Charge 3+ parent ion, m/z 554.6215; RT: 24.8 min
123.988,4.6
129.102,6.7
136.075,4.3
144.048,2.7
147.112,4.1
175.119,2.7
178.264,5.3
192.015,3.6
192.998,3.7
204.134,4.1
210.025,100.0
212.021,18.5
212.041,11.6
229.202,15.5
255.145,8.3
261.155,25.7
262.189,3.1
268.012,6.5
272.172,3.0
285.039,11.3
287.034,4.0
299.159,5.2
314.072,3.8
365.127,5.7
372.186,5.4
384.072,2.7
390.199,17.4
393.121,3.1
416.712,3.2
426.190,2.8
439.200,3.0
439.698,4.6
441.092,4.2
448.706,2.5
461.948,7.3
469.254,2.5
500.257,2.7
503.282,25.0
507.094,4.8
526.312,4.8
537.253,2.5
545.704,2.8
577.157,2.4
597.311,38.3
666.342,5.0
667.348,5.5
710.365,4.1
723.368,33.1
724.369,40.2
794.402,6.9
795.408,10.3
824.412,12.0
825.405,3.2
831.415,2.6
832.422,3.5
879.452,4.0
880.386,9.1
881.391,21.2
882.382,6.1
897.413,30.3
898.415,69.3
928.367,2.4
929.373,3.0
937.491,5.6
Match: LTNHMINLQPSHTR (99%)
Mods: none; Molecular formula: C70H116N24O21S; Precursor mass error: -2.5 ppm; Explained intensity: 17%; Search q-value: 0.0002; Measured neutral mass: 1660.843 Da; Order not shown by the fragments: L1-T2, H4-I6, S11-T13
Annotated peaks: 175.119 -> y1 +R, 500.257 -> y4 +SHT, 597.311 -> y5 +P, 299.159 -> y5^2, 667.348 -> y11^2, 724.369 -> y12^2 +N, 710.365 -> b6, 824.412 -> b7 +N, 937.491 -> b8 +L, 469.254 -> b8^2

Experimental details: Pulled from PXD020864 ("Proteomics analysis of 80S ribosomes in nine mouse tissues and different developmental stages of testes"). Sample source (organism): Mus musculus. The sample: material: kidney; time: adult; extract: 80S ribosome (monosome) proteins. Protease for the digest: trypsin. Mass spectrometer Orbitrap Fusion Lumos, fragmentation HCD.